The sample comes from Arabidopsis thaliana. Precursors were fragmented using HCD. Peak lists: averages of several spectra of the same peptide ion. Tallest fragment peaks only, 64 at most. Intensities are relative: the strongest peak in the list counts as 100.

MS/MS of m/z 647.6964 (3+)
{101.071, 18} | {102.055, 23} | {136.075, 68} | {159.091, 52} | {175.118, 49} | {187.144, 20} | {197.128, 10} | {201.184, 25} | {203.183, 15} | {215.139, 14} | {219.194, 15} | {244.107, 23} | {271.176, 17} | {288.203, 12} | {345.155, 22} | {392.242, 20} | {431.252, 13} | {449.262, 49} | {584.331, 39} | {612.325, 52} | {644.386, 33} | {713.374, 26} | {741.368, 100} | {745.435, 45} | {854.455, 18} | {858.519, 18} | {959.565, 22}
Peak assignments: b4 741.368, immonium Y 136.075, immonium W 159.091, b3 612.325, y1 175.118, b2 449.262, y6 745.435, a3 584.331, y5 644.386, a4 713.374, immonium E 102.055, int(GW) 244.107, int(TGW) 345.155, y8 959.565, b1 392.242, int(TL-28) 187.144, y7 858.519, immonium Q 101.071, b5 854.455, y2-17 271.176, int(TL) 215.139, b2-18 431.252, y2 288.203, int(TL-18) 197.128
What it could be:
- [iTRAQ8plex]-SGYELQTLTGWLLR	secure, 99%
Modifications: an iTRAQ 8-plex tag on the N-terminus | Elemental formula: C82[13C]7H141N22[15N]O25 | Theoretical neutral mass: 1940.0674 Da | Intensity explained: 93% | Species: Arabidopsis thaliana